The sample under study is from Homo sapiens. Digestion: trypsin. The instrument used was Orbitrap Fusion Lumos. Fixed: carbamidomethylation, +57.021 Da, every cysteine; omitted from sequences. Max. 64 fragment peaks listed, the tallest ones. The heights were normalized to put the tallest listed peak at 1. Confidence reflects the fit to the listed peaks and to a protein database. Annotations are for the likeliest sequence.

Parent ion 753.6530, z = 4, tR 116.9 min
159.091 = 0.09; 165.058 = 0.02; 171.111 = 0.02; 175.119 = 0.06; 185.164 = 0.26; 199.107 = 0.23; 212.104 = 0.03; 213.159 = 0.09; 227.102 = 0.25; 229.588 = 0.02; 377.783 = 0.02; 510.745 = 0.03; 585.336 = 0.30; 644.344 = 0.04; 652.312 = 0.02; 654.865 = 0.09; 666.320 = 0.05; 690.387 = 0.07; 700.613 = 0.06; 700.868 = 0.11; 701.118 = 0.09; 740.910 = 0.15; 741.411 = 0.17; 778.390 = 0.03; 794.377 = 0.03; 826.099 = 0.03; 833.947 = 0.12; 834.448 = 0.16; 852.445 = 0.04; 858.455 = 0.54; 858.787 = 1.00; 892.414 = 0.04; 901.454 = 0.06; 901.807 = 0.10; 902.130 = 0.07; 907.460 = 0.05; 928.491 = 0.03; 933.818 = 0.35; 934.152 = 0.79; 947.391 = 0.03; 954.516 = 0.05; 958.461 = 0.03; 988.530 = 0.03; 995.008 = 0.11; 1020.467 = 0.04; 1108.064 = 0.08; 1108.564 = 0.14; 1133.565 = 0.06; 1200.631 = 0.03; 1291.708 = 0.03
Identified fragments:
175.119,y1 +R
585.336,y5
654.865,y11++
690.387,y12++ +A
740.910,y13++ +T
833.947,y14++ +W
954.516,y16++ +QL
826.099,y21+++
858.455,y22+++ +P
933.818,y24+++ +PE
700.613,y24++++
213.159,b2 +VL
852.445,b15++
1291.708,y11-NH3
185.164,a2
666.320,internal PPRAED
159.091,W immonium
700.868,y24++++ iso1
701.118,y24++++ iso2
741.411,y13++ iso1
834.448,y14++ iso1
858.787,y22+++ iso1
934.152,y24+++ iso1
Best match: VLPEPPRAEDQLWTAPELLRDPALER
Conf.: very likely
Other contenders: none
Formula: C135H215N37O41
Theoretical neutral mass: 3010.5876 Da
Matched intensity: 74%
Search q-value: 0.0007
From protein: Retinal guanylyl cyclase 1 (GUCY2D, Q02846)
Taxon: Homo sapiens
Neutral mass: 3010.583 Da